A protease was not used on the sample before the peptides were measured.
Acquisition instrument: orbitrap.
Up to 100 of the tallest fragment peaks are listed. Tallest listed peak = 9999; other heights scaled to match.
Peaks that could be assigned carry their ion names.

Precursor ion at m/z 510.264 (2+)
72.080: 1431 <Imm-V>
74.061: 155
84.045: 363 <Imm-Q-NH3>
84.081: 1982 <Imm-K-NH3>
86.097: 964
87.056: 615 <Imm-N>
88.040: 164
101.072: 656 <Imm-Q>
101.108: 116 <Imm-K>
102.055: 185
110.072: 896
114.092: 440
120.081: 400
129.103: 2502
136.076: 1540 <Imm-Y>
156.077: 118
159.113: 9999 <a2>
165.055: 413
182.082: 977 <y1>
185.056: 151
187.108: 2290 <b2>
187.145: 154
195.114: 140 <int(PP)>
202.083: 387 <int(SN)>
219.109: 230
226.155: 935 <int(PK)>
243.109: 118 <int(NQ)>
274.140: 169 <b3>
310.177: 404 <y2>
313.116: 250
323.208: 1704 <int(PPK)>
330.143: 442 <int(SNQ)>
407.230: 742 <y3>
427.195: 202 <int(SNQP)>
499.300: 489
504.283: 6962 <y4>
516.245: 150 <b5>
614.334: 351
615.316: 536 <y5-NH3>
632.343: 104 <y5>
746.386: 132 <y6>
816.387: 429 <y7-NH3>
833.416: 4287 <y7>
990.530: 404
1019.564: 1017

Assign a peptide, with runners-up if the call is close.
SVSNQPPKY
Assignment confidence: high

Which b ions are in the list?
b2, b3 and b5.